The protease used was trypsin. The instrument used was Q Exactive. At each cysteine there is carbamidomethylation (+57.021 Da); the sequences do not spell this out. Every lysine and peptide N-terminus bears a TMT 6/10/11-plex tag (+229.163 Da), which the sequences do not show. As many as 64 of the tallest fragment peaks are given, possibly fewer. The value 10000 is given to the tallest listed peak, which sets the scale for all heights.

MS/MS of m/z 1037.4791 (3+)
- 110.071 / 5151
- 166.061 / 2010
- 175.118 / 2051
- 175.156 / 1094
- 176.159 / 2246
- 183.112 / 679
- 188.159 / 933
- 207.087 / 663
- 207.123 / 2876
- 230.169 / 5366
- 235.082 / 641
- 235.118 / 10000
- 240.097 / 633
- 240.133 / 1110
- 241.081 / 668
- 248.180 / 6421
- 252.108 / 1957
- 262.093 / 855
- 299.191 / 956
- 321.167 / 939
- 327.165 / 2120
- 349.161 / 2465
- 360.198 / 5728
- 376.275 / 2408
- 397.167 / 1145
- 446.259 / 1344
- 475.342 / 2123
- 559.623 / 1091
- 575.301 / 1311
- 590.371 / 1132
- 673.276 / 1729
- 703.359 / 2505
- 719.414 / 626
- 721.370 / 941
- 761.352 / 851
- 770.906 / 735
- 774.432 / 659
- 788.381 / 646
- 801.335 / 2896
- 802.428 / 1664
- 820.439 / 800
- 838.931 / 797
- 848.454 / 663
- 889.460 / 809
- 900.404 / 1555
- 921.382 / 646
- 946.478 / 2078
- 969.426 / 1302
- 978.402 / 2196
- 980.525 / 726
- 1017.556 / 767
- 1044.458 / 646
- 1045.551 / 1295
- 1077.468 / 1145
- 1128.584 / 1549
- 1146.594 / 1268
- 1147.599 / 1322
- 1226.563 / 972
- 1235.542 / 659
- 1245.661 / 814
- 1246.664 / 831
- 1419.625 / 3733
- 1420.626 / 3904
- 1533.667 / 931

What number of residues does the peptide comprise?
28 residues in total.

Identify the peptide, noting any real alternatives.
1. S[+79.9663]FEQVSGVTVPHNPSSAVGCGAGTDANR: 0.99

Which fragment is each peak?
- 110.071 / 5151 immonium H
- 166.061 / 2010 unknown
- 175.118 / 2051 y1
- 175.156 / 1094 unknown
- 176.159 / 2246 unknown
- 183.112 / 679 unknown
- 188.159 / 933 unknown
- 207.087 / 663 unknown
- 207.123 / 2876 internal-PH-CO
- 230.169 / 5366 intact tag
- 235.082 / 641 unknown
- 235.118 / 10000 internal-PH
- 240.097 / 633 unknown
- 240.133 / 1110 unknown
- 241.081 / 668 unknown
- 248.180 / 6421 unknown
- 252.108 / 1957 internal-HN
- 262.093 / 855 unknown
- 299.191 / 956 unknown
- 321.167 / 939 unknown
- 327.165 / 2120 unknown
- 349.161 / 2465 internal-PHN
- 360.198 / 5728 y3
- 376.275 / 2408 unknown
- 397.167 / 1145 b1
- 446.259 / 1344 b2-H3PO4
- 475.342 / 2123 unknown
- 559.623 / 1091 unknown
- 575.301 / 1311 b3-H3PO4
- 590.371 / 1132 unknown
- 673.276 / 1729 b3
- 703.359 / 2505 b4-H3PO4
- 719.414 / 626 unknown
- 721.370 / 941 unknown
- 761.352 / 851 y8
- 770.906 / 735 unknown
- 774.432 / 659 unknown
- 788.381 / 646 unknown
- 801.335 / 2896 b4
- 802.428 / 1664 b5-H3PO4
- 820.439 / 800 unknown
- 838.931 / 797 unknown
- 848.454 / 663 unknown
- 889.460 / 809 b6-H3PO4
- 900.404 / 1555 b5
- 921.382 / 646 y9
- 946.478 / 2078 b7-H3PO4
- 969.426 / 1302 b6-H2O
- 978.402 / 2196 y10
- 980.525 / 726 unknown
- 1017.556 / 767 unknown
- 1044.458 / 646 b7
- 1045.551 / 1295 b8-H3PO4
- 1077.468 / 1145 y11
- 1128.584 / 1549 unknown
- 1146.594 / 1268 b9-H3PO4
- 1147.599 / 1322 b9-H3PO4 M+1
- 1226.563 / 972 b9-H2O
- 1235.542 / 659 y13
- 1245.661 / 814 b10-H3PO4
- 1246.664 / 831 b10-H3PO4 M+1
- 1419.625 / 3733 y15
- 1420.626 / 3904 y15 M+1
- 1533.667 / 931 y16

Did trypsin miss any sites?
Zero.